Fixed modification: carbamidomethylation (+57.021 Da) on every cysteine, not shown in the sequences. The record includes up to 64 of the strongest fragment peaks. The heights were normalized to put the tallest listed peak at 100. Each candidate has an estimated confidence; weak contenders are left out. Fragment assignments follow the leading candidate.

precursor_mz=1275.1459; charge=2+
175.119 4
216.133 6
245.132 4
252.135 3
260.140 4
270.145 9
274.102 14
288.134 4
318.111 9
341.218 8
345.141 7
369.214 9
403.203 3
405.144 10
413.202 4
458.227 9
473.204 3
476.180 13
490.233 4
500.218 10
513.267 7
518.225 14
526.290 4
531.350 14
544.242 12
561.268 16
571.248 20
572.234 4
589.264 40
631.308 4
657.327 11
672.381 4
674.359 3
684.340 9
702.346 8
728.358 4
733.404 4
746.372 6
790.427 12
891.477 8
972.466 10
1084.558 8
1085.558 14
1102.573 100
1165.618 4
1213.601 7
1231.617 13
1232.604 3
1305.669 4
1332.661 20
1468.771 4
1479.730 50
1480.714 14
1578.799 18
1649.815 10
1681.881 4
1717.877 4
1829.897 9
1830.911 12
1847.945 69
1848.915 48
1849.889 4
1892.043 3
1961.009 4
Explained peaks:
  531.350 y5
  733.404 y7 +SD
  790.427 y8 +G
  891.477 y9 +T
  1102.573 y11 +PN
  1231.617 y12 +E
  1332.661 y13 +T
  1479.730 y14 +F
  1578.799 y15 +V
  1847.945 y18 +PTA
  1961.009 y19 +L
  458.227 b5
  589.264 b6 +M
  702.346 b7 +L
  1084.558 y11-H2O
  1085.558 y11-NH3
  1213.601 y12-H2O
  1830.911 y18-NH3
  571.248 b6-H2O
  684.340 b7-H2O
  561.268 a6
  245.132 internal ML
  252.135 internal PTA-H2O
  270.145 internal PTA
  274.102 internal SGE
  318.111 internal GEM
  345.141 internal ASGE
  369.214 internal PTAV
  405.144 internal SGEM
  572.234 internal PNTGSD
Proposed peptide: IASGEMLPTAVFTEPNTGSDLASLK [confident]
PTMs: none; Calculated mass: 2548.2731 Da; Precursor mass error: +1.6 ppm; Explained intensity: 67%; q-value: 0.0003; Neutral mass: 2548.277 Da

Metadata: organism=Hyphomicrobium sp. MC8b. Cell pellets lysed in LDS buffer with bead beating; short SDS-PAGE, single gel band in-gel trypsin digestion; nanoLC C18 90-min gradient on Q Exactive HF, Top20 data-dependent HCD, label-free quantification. Proteins were digested with trypsin. Acquisition was done on Q Exactive HF.